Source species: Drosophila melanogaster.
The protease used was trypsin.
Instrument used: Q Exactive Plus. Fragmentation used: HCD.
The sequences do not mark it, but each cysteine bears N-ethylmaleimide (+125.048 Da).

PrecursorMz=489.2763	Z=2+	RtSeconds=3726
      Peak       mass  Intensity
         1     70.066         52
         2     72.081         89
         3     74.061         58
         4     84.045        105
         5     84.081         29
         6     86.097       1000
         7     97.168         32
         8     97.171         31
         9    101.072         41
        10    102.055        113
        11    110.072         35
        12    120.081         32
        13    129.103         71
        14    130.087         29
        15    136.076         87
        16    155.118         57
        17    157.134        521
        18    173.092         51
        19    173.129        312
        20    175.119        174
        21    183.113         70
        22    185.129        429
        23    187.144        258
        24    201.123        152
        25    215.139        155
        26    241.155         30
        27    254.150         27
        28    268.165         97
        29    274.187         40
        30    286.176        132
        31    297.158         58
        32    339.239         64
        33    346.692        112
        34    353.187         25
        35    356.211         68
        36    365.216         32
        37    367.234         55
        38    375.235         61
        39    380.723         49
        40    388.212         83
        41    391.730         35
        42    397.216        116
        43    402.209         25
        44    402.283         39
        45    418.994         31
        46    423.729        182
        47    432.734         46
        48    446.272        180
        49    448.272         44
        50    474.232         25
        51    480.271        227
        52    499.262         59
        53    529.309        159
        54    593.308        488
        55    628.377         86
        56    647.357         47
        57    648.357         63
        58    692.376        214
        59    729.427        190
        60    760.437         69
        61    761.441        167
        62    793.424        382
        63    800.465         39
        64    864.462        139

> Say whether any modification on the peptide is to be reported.
Yes. To be listed: oxidation on M5.

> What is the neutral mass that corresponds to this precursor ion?
976.538 Da = 2 × (m/z − 1.00728).

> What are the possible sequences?
1) LATVM(+15.99)ATVR	0.99

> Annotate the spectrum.
72.081 (immonium V) | 74.061 (immonium T) | 86.097 (immonium L/I) | 157.134 (a2) | 173.092 (internal AT) | 173.129 (internal TV-28) | 175.119 (y1) | 183.113 (internal TV-18) | 185.129 (b2) | 201.123 (internal TV) | 268.165 (b3-18) | 274.187 (y2) | 286.176 (b3) | 297.158 (y5^2) | 346.692 (y6^2) | 365.216 (y7-64^2) | 367.234 (b4-18) | 375.235 (y3) | 388.212 (y7-18^2) | 397.216 (y7^2) | 423.729 (y8-18^2) | 432.734 (y8^2) | 446.272 (y4) | 480.271 (prec-18^2) | 529.309 (y5-64) | 593.308 (y5) | 628.377 (y6-64) | 692.376 (y6) | 729.427 (y7-64) | 793.424 (y7) | 800.465 (y8-64) | 864.462 (y8)

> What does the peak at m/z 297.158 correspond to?
The annotation at m/z 297.158 is y5^2, which stands for the last 5 residues (MATVR), charge 2+.

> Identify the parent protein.
EG:171D11.6 protein (EG:171D11.6, O46060), residues 1282 to 1290; it is shared, with other genes numbering 1.